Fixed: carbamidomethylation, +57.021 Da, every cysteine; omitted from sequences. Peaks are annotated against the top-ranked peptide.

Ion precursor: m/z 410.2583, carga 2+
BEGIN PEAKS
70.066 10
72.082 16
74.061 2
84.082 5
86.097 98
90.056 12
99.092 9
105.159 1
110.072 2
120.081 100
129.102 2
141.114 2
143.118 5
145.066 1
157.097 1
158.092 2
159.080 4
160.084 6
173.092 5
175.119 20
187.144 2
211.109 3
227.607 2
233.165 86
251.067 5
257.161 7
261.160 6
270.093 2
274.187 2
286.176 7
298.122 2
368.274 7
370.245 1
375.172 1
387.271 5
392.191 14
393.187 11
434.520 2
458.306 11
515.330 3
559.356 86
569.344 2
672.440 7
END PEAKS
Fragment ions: 175.119 is y1 +R | 274.187 is y2 +V | 387.271 is y3 +L | 458.306 is y4 +A | 559.356 is y5 +T | 672.440 is y6 +I | 261.160 is b2 +FI | 158.092 is y1-NH3 | 257.161 is y2-NH3 | 370.245 is y3-NH3 | 233.165 is a2 | 173.092 is internal TA | 286.176 is internal ITA | 72.082 is imm. V | 74.061 is imm. T | 86.097 is imm. L/I | 120.081 is imm. F
Ranking:
- FITALVR (99%)
Modified residues: none
Formula: C39H66N10O9
Theoretical neutral mass: 818.5014 Da
Mass error: +0.8 ppm
Explained intensity: 80%
Bond coverage: 6 of 6
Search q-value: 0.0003
Protein match: OmpA domain protein (MXAN_5598, Q1D0T6)
Order not fixed by the main ion series: none

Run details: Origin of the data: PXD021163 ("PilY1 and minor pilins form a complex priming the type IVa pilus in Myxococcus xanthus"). The sample is from Myxococcus xanthus DK 1622. Sample details: strain: DK1622 derivative. Peptides were generated by digestion with trypsin. Spectrometer: Q Exactive.